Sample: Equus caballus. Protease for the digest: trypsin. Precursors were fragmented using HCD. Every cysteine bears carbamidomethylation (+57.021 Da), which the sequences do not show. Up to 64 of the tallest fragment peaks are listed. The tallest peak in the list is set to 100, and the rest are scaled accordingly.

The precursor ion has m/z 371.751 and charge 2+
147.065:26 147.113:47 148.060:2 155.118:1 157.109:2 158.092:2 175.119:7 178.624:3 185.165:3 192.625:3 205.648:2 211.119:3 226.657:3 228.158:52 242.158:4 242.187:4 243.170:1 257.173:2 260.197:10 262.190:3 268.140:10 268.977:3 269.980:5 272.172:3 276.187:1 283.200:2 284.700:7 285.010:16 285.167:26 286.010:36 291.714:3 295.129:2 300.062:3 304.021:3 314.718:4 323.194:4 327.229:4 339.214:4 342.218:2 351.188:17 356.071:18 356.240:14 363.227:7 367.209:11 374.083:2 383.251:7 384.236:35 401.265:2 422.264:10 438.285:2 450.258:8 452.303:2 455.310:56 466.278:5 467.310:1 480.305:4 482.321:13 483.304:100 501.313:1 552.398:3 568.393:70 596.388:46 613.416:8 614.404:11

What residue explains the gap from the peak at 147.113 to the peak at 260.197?
The step is 113.084; leucine or isoleucine (L/I) has residue mass 113.084 and matches it.

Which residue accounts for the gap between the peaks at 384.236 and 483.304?
The observed gap, 99.068, agrees with the residue mass of valine (V), 99.068.

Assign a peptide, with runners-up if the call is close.
GARVVLK
Estimated probability: 85%

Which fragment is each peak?
b5	483.30
a6	568.39
a5	455.31
y1	147.11
b6	596.39
b4	384.24
b3	285.17
a4	356.24
b4-NH3	367.21
y2	260.20
b3-NH3	268.14
b5-NH3	466.28
b5^2+	242.16
y2-H2O	242.19
a3	257.17
y2-NH3	243.17

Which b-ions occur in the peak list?
b3, b4, b5 and b6.

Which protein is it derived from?
Di-N-acetylchitobiase (CTBS, F6TSN2), residues 98 to 104.

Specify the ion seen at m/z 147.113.
The peak at m/z 147.113 is the ion y1, which here means the last residue (K), charge 1+.